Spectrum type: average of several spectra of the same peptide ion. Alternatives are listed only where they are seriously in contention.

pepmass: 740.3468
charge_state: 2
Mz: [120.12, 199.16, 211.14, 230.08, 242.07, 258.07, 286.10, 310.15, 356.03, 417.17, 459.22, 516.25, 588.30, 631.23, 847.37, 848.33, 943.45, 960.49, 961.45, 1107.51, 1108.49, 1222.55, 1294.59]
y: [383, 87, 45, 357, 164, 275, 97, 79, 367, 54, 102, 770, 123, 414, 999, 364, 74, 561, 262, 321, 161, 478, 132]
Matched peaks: 459.22 [y4]; 516.25 [y5 +G]; 631.23 [y6 +D]; 847.37 [y8 +TD]; 960.49 [y9 +L]; 1107.51 [y10 +F]; 1222.55 [y11 +D]; 258.07 [b2 +WA]; 943.45 [y9-NH3]; 230.08 [a2]; 120.12 [immonium F]; 848.33 [y8 13C]; 961.45 [y9 13C]; 1108.49 [y10 13C]
Top candidate: WADFLTDDGVQGR (0.99)
Mods: none | Elemental formula: C65H94N18O22 | Theoretical neutral mass: 1478.6790 Da | Share of listed intensity explained: 83% | Cleavages seen: 7 of 12

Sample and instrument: Sample source (organism): Zea mays. Fragmentation technique: HCD. Fragment m/z values are accurate only to about 0.5.